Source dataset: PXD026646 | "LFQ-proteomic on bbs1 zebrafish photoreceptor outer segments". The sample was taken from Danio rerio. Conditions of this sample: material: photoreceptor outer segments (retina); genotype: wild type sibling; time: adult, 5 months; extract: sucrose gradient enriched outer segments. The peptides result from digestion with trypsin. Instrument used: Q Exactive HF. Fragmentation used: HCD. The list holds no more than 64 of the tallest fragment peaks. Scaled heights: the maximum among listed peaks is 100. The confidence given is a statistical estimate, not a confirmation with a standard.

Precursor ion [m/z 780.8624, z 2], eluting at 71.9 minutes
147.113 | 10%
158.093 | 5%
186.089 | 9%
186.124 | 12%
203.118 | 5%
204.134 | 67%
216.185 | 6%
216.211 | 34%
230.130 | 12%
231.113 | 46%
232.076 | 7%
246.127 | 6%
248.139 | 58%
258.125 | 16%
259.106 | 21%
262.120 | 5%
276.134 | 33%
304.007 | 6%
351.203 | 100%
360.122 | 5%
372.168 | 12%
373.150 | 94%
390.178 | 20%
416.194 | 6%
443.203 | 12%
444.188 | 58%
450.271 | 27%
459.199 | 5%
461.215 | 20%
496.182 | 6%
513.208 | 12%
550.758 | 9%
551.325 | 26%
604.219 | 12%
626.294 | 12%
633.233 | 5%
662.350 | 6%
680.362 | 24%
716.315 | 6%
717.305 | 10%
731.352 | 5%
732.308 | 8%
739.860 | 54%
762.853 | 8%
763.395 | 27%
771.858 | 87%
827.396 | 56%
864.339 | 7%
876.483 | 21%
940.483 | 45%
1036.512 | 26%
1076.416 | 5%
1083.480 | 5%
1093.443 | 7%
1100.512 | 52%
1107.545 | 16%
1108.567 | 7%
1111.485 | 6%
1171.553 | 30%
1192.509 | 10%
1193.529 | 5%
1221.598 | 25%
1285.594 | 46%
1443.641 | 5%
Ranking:
#1 QFNAC(cam)IM(ox)ETVFGK: confident, 99%
Modifications: carbamidomethylation on C5 and oxidation on M7
Molecular formula: C68H105N17O21S2
Calculated mass: 1559.7112 Da
Error: -0.6 ppm
Matched intensity: 81%
Bond coverage: 11 of 12
Organism: Danio rerio
Measured neutral mass: 1559.710 Da
What each peak is:
- y3, 351.203
- b3-NH3, 373.150
- p-H2O^2+, 771.858
- y2, 204.134
- a2, 248.139
- b4-NH3, 444.188
- y7, 827.396
- y9, 1100.512
- y11, 1285.594
- y8, 940.483
- b2, 276.134
- y10, 1171.553
- y4, 450.271
- y7-CH4SO, 763.395
- y9-CH4SO, 1036.512
- y5, 551.325
- y11-CH4SO, 1221.598
- y6, 680.362
- b2-NH3, 259.106
- y8-CH4SO, 876.483
- b3, 390.178
- b4, 461.215
- b2-H2O, 258.125
- y10-CH4SO, 1107.545
- b5-NH3, 604.219
- y2-H2O, 186.124
- b4-H2O, 443.203
- b3-H2O, 372.168
- y1, 147.113
- b10-H2O, 1192.509
- b6-NH3, 717.305
- int. NA, 186.089
- y9^2+, 550.758
- b9-H2O, 1093.443
- int. AC(cam), 232.076
- b7-NH3, 864.339
- b6-H2O, 716.315
- y6-H2O, 662.350
- y9-NH3, 1083.480
- int. FN, 262.120
- int. NA-CO, 158.093